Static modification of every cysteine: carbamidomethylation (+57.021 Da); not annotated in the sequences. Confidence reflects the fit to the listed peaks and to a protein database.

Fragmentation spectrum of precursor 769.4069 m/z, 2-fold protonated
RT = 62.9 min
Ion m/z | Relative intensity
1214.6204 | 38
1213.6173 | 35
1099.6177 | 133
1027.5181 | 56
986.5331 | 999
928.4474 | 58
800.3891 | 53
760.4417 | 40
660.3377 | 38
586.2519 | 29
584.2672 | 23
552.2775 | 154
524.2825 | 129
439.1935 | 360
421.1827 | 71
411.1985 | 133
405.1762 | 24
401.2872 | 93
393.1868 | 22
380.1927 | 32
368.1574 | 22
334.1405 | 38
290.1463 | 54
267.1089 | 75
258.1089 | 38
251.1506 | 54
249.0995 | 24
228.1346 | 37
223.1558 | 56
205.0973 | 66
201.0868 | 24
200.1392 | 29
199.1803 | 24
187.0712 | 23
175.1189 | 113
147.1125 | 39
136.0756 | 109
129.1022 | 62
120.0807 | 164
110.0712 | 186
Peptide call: ATEHIPEMIDIIR, probable, 90%
Calculated monoisotopic mass: 1536.7970 Da
Precursor error: +1.5 ppm
Explained intensity: 72%
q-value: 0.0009
Species: Dehalobacter restrictus
Order not fixed by the main ion series: A1-H4, P6-E7, M8-D10
Peak assignments: 110.0712 immonium H | 175.1189 y_1 | 223.1558 int HI-CO | 249.0995 int EH-H2O | 251.1506 int HI | 267.1089 int EH | 368.1574 int TEH | 380.1927 int EHI | 401.2872 y_3 | 411.1985 a_4 | 421.1827 b_4-H2O | 439.1935 b_4 | 524.2825 a_5 | 552.2775 b_5 | 586.2519 int PEMID | 760.4417 y_6 | 986.5331 y_8 | 1099.6177 y_9

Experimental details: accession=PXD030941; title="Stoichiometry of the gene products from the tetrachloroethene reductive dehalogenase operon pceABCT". Taxonomy: Dehalobacter restrictus. The sample was digested using trypsin. The mass spectrometer used was Orbitrap Exploris 480, with HCD as the fragmentation method.